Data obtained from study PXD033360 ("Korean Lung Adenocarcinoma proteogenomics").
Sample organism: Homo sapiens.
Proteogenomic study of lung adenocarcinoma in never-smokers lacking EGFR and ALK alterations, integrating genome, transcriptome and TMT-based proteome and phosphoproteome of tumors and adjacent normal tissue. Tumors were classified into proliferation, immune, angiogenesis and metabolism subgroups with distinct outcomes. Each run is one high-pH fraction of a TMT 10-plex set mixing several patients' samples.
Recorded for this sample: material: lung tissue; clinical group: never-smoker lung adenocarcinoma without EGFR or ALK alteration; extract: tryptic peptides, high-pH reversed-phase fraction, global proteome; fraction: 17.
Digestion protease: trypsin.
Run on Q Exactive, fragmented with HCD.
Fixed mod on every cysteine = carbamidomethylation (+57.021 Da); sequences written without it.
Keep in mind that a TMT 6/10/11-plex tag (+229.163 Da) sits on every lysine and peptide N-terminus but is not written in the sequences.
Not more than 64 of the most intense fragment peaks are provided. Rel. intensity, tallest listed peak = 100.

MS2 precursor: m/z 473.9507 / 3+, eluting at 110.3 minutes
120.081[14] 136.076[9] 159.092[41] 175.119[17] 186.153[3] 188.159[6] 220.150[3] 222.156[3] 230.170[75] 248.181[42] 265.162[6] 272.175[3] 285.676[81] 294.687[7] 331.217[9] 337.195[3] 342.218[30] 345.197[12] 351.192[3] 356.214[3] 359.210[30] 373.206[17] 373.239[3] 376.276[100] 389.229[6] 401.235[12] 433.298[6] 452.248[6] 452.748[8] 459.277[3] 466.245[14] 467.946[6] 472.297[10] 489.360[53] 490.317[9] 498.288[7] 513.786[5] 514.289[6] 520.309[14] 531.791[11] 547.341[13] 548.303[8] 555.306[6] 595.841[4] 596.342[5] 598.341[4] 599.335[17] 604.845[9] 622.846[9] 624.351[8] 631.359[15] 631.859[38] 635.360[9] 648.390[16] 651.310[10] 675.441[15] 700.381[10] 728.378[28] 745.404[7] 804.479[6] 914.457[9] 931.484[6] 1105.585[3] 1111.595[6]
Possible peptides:
#1 WVTEWLK | very likely, 95%
Chemical formula: C64[13C]8H108N12[15N]2O15
Error: -1.8 ppm
Explained intensity: 32%
Protein match: Leucine-rich repeat transmembrane protein FLRT2 (FLRT2, O43155)
Species: Homo sapiens
Precursor neutral mass: 1418.830 Da
Peak assignments:
| m/z | ion |
|---|---|
| 159.092 | imm(W) |
| 230.170 | tag ion |
| 376.276 | y1 |
| 467.946 | parent-H2O³⁺ |
| 489.360 | y2 |
| 675.441 | y3 |
| 745.404 | b4 |
| 804.479 | y4 |
| 931.484 | b5 |